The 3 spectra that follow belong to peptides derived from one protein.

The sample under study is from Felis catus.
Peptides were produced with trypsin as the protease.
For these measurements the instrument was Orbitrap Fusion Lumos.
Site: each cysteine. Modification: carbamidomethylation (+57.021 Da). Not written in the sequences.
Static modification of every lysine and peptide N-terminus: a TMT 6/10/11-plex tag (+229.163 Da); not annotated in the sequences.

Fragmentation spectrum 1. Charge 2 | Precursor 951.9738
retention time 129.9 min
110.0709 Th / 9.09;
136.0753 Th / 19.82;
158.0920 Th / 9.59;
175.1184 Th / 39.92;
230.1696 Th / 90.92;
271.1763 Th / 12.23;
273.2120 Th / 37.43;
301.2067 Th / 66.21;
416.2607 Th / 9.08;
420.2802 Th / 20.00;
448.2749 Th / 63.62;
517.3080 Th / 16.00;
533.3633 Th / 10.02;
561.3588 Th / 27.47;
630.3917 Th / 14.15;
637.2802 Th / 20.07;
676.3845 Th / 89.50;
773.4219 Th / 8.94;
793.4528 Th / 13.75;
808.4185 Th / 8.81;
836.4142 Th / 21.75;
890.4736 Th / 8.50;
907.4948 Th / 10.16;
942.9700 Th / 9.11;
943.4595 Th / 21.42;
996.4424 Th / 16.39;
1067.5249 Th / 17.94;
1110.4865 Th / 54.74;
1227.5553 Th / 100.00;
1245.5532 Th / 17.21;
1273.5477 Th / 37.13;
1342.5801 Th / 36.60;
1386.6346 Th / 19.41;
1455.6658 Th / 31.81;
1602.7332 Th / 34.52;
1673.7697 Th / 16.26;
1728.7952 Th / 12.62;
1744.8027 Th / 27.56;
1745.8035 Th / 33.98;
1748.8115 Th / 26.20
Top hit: AFLDCCNYITQLR (99%)
Peak assignments:
175.1184 → y(1)
416.2607 → y(3)
517.3080 → y(4)
630.3917 → y(5)
793.4528 → y(6)
907.4948 → y(7)
1067.5249 → y(8)
1227.5553 → y(9)
1342.5801 → y(10)
1455.6658 → y(11)
1602.7332 → y(12)
301.2067 → b(1)
448.2749 → b(2)
561.3588 → b(3)
676.3845 → b(4)
836.4142 → b(5)
996.4424 → b(6)
1110.4865 → b(7)
1273.5477 → b(8)
1386.6346 → b(9)
158.0920 → y(1)-NH3
271.1763 → y(2)-NH3
890.4736 → y(7)-NH3
273.2120 → a(1)
420.2802 → a(2)
533.3633 → a(3)
808.4185 → a(5)
1245.5532 → a(8)
942.9700 → parent-H2O++
943.4595 → parent-NH3++
136.0753 → Y immonium
230.1696 → tag ion

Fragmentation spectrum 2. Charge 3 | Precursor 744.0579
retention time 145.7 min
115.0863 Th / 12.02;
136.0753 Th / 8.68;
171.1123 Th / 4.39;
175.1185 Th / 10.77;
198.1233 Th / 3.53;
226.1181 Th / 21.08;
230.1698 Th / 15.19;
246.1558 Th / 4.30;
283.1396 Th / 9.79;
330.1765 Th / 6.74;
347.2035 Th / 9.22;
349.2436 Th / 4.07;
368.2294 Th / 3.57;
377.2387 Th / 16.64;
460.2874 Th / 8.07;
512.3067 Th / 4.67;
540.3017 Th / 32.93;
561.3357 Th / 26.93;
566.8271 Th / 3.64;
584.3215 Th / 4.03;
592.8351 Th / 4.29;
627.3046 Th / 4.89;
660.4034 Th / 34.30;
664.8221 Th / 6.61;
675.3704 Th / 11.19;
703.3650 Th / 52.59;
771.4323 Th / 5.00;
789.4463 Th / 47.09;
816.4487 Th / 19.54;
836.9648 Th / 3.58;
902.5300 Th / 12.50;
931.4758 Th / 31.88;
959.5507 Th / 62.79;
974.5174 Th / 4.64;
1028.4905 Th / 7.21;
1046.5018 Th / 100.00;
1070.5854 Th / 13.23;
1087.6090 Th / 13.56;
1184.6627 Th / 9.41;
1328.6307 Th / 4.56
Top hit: FYYIDDPQGLEVTITAR (99%)
Peak assignments:
175.1185 → y(1)
246.1558 → y(2)
347.2035 → y(3)
460.2874 → y(4)
561.3357 → y(5)
660.4034 → y(6)
789.4463 → y(7)
902.5300 → y(8)
959.5507 → y(9)
1087.6090 → y(10)
1184.6627 → y(11)
592.8351 → y(11)++
377.2387 → b(1)
540.3017 → b(2)
703.3650 → b(3)
816.4487 → b(4)
931.4758 → b(5)
1046.5018 → b(6)
1328.6307 → b(9)
330.1765 → y(3)-NH3
771.4323 → y(7)-H2O
1070.5854 → y(10)-NH3
584.3215 → y(11)-NH3++
1028.4905 → b(6)-H2O
349.2436 → a(1)
512.3067 → a(2)
675.3704 → a(3)
171.1123 → int GL
198.1233 → int PQ-CO
226.1181 → int PQ
283.1396 → int PQG
136.0753 → Y immonium
230.1698 → tag ion

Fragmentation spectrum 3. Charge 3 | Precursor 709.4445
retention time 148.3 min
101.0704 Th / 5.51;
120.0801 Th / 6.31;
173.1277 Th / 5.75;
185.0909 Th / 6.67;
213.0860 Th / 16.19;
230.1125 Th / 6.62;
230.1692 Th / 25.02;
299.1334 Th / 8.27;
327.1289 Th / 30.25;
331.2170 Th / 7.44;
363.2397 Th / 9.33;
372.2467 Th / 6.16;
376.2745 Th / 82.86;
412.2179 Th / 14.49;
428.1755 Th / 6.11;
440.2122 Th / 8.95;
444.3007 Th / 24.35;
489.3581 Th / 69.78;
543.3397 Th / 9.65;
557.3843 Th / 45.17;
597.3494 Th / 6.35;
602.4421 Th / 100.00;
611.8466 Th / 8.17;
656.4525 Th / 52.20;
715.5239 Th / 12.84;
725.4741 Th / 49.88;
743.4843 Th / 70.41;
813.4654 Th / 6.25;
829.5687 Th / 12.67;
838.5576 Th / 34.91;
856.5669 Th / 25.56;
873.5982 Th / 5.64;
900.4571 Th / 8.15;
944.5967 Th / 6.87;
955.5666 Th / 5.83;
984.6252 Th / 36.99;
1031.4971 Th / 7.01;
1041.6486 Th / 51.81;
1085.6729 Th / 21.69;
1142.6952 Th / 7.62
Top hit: TIIVSIQTPDNILIK (99%)
Peak assignments:
376.2745 → y(1)
489.3581 → y(2)
602.4421 → y(3)
715.5239 → y(4)
829.5687 → y(5)
944.5967 → y(6)
1041.6486 → y(7)
1142.6952 → y(8)
331.2170 → b(1)
444.3007 → b(2)
557.3843 → b(3)
656.4525 → b(4)
743.4843 → b(5)
856.5669 → b(6)
984.6252 → b(7)
1085.6729 → b(8)
725.4741 → b(5)-H2O
838.5576 → b(6)-H2O
185.0909 → int PD-CO
213.0860 → int PD
230.1125 → int QT
327.1289 → int PDN
428.1755 → int TPDN
440.2122 → int PDNI
101.0704 → Q immonium
230.1692 → tag ion

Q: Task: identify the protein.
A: Complement C3 (C3, A0ABI8ASK7).